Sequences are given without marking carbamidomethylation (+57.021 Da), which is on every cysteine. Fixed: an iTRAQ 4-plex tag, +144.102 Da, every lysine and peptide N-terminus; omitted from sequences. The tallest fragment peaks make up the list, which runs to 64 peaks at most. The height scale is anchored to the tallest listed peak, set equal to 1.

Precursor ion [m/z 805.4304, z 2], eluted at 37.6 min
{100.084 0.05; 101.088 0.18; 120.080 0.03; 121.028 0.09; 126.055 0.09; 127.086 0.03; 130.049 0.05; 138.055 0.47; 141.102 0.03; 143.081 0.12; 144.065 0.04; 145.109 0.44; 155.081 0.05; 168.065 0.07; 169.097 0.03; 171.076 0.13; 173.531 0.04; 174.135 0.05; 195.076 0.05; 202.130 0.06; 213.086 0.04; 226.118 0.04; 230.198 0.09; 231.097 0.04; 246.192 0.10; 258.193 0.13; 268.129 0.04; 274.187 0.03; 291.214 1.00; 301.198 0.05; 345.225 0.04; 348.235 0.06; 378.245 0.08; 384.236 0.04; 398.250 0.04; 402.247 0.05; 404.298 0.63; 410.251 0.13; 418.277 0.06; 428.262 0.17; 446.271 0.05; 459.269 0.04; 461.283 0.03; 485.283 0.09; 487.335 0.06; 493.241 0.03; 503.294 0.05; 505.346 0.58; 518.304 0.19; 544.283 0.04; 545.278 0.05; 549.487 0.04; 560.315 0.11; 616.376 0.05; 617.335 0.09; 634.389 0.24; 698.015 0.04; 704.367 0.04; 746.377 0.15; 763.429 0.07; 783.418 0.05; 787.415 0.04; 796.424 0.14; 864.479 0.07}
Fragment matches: 145.109 [intact tag] | 213.086 [int ET-H2O] | 230.198 [a1+] | 231.097 [int ET] | 258.193 [b1+] | 274.187 [y1-NH3+] | 291.214 [y1+] | 345.225 [b2+] | 404.298 [y2+] | 418.277 [a3+] | 428.262 [b3-H2O+] | 446.271 [b3+] | 485.283 [b4-H2O+] | 487.335 [y3-H2O+] | 503.294 [b4+] | 505.346 [y3+] | 545.278 [y9-H2O++] | 560.315 [b5+] | 616.376 [y4-H2O+] | 617.335 [b6+] | 634.389 [y4+] | 746.377 [b7+] | 763.429 [y5+] | 796.424 [p-H2O++] | 864.479 [y6+]
Candidate: ISTGGGETEETLK (99%)
Chemical formula: C62[13C]6H116N16[15N]2O26; Precursor error: +0.8 ppm; Share of listed intensity explained: 61%; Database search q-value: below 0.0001; From protein: Periostin (POSTN, Q15063); Residues: 765-777; Species: Homo sapiens; Precursor neutral mass: 1608.846 Da

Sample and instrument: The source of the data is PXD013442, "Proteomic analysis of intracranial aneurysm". Species of origin: Homo sapiens. Sample details: material: brain vessel tissue; groups in itraq mix: control and three intracranial aneurysm subgroups (pooled). Proteins were proteolysed with trypsin. Measured on LTQ Orbitrap (HCD).